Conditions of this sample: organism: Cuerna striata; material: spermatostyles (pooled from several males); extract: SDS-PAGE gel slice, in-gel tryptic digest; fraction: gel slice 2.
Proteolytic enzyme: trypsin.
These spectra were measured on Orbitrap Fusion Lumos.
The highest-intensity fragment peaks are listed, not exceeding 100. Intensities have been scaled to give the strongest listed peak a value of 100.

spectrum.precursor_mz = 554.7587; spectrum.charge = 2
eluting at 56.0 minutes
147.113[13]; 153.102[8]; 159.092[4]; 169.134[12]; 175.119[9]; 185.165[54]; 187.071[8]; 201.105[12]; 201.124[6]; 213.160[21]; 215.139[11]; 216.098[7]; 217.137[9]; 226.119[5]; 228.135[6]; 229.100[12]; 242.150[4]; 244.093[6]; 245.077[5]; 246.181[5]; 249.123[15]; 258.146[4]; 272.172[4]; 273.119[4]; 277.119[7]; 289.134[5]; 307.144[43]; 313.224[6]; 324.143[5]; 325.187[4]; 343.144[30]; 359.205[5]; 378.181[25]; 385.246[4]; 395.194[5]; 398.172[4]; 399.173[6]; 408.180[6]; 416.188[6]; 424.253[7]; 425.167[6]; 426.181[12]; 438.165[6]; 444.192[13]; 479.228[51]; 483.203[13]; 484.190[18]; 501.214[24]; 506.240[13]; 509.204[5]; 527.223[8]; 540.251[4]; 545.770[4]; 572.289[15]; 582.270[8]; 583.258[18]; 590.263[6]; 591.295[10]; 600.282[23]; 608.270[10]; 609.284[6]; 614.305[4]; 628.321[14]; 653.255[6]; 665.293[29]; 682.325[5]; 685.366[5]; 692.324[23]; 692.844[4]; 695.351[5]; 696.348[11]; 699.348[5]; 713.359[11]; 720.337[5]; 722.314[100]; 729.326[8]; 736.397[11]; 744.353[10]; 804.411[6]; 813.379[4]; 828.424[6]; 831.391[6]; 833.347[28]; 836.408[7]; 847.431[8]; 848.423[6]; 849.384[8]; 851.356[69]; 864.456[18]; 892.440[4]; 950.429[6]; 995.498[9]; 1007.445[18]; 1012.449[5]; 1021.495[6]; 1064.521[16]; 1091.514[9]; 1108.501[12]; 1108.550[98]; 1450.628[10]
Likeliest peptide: ESSLWM[Oxidation]SPR (0.90)
Modified residues: oxidation on M6 | Share of listed intensity explained: 6% | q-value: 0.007 | Protein match: PLAT domain-containing protein (g.19233, A0A1B6GEY0) | Measured neutral mass: 1107.503 Da | Residues the ladder does not order: E1-S2, S3-L4
Peak assignments:
159.092,Imm-W
175.119,y(1)
272.172,y(2)
359.205,y(3)
506.240,y(4)
628.321,y(5)-CH4SO
692.324,y(5)
892.440,y(7)
Looks chimeric with: VLPMNTGVEGGETAC[Carbamidomethyl]K/3 at m/z 554.93, with y(1) 147.113, b(2) 213.160, y(2) 307.144, y(3) 378.181, y(4) 479.228, y(5) 608.270, y(6) 665.293, y(7) 722.314, y(8) 851.356, y(9) 950.429, y(10) 1007.445, y(11) 1108.501, y(14) 1450.628